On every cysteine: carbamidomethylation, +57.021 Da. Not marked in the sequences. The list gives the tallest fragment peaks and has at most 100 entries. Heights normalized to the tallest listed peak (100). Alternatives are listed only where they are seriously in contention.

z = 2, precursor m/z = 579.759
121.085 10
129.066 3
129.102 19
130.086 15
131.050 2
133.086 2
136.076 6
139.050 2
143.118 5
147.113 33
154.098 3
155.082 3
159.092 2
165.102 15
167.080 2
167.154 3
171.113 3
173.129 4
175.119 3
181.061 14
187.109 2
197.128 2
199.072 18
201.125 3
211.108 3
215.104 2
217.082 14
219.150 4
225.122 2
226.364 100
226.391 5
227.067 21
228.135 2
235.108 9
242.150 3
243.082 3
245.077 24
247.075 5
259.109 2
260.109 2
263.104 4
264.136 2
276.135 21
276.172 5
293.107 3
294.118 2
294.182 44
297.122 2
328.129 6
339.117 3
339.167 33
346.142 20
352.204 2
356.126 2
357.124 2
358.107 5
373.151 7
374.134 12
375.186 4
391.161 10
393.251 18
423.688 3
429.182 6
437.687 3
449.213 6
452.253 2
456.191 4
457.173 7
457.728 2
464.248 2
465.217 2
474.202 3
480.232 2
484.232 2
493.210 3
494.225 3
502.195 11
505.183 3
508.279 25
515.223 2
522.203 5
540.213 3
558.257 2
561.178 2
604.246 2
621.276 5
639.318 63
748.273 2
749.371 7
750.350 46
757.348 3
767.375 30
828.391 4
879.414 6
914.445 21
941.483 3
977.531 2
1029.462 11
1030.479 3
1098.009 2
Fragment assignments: [(147.113, "y1"), (294.182, "y2"), (393.251, "y3"), (508.279, "y4"), (639.318, "y5"), (767.375, "y6"), (914.445, "y7"), (457.728, "y7(2+)"), (245.077, "b2"), (129.102, "y1-18"), (130.086, "y1-17"), (276.172, "y2-18"), (749.371, "y6-18"), (750.350, "y6-17"), (375.186, "y6-18(2+)"), (449.213, "y7-17(2+)"), (227.067, "b2-18"), (374.134, "b3-18"), (502.195, "b4-18"), (217.082, "a2"), (187.109, "int DV-28"), (215.104, "int DV"), (235.108, "int DF-28"), (247.075, "int MD"), (260.109, "int QM"), (263.104, "int DF"), (276.135, "int FQ"), (346.142, "int MDV"), (391.161, "int DFQ"), (474.202, "int QMDV"), (493.210, "int MDVF"), (522.203, "int DFQM")]
Possible peptides:
1. EDFQMDVFK, 0.99
Monoisotopic mass: 1157.5063 Da
Explained intensity: 57%
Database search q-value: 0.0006
Observed mass: 1157.503 Da

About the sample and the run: The sample was prepared from Homo sapiens. Sample conditions: strain: MCF7; material: cells; extract: pan-14-3-3 immunoprecipitation. Digested with trypsin. Fragmentation was carried out by HCD, with Orbitrap Exploris 480 as the instrument.